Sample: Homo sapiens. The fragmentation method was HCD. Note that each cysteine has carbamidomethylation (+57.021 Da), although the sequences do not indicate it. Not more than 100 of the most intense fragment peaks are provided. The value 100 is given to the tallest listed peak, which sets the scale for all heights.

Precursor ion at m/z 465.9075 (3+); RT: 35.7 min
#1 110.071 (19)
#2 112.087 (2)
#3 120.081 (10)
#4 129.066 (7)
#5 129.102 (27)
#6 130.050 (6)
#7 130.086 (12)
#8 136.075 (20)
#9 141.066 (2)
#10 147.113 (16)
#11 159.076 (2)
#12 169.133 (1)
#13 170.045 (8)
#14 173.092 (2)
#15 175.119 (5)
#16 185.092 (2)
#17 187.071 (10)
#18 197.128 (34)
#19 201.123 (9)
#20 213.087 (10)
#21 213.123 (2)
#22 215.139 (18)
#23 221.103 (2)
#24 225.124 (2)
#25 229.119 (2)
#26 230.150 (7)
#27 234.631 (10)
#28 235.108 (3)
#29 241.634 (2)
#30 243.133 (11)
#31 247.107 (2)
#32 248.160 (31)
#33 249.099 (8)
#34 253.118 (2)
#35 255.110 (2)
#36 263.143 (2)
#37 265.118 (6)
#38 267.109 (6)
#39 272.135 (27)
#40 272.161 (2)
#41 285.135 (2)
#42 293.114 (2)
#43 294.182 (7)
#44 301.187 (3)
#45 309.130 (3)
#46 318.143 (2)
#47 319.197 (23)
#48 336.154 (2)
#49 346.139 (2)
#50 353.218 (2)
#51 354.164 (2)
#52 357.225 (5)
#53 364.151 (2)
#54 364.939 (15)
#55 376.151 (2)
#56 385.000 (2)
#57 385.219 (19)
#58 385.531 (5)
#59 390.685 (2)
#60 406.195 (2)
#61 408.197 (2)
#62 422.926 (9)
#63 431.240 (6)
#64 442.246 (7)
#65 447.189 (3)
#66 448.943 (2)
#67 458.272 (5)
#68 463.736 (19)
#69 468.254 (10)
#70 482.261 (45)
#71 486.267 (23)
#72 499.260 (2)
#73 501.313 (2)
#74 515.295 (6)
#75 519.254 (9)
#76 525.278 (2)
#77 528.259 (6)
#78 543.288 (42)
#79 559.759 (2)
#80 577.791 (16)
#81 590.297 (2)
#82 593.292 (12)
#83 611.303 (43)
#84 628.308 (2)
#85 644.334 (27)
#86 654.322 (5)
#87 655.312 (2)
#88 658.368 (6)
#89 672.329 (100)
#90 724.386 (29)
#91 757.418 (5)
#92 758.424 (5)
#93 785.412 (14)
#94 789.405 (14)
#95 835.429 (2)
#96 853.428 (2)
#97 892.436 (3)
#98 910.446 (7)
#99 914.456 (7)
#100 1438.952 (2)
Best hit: RDLTGELEYATK - 99%
Calculated mass: 1394.7042 Da
Error: -2.5 ppm
Intensity explained: 74%
Cleavages seen: 10 of 11
Protein match: PITH domain-containing protein 1 (PITHD1, Q9GZP4)
Protein positions: 131-142
Observed mass: 1394.701 Da
What each peak is: 112.087 (imm R-NH3); 129.102 (y1-H2O); 130.086 (y1-NH3); 136.075 (imm Y); 141.066 (internal TG-H2O); 147.113 (y1); 159.076 (internal TG); 173.092 (internal AT); 187.071 (internal GE); 197.128 (internal LT-H2O); 201.123 (internal DL-CO); 215.139 (internal LT); 225.124 (internal EL-H2O); 229.119 (internal DL); 230.150 (y2-H2O); 234.631 (b4-H2O²⁺); 235.108 (internal YA); 241.634 (y4²⁺); 243.133 (internal EL); 248.160 (y2); 255.110 (b2-NH3); 263.143 (b5-H2O²⁺); 265.118 (internal EY-CO); 272.135 (b2); 272.161 (internal LTG); 293.114 (internal EY); 301.187 (y3-H2O); 318.143 (internal YAT-H2O); 319.197 (y3); 336.154 (internal YAT); 346.139 (internal EYA-H2O); 357.225 (a3); 364.151 (internal EYA); 385.219 (b3); 406.195 (internal LEY); 458.272 (a4); 468.254 (b4-H2O); 482.261 (y4); 486.267 (b4); 515.295 (a5); 525.278 (b5-H2O); 543.288 (b5); 593.292 (y5-H2O); 611.303 (y5); 644.334 (a6); 654.322 (b6-H2O); 672.329 (b6); 724.386 (y6); 757.418 (a7); 785.412 (b7); 853.428 (y7); 892.436 (y8-H2O); 910.446 (y8); 914.456 (b8)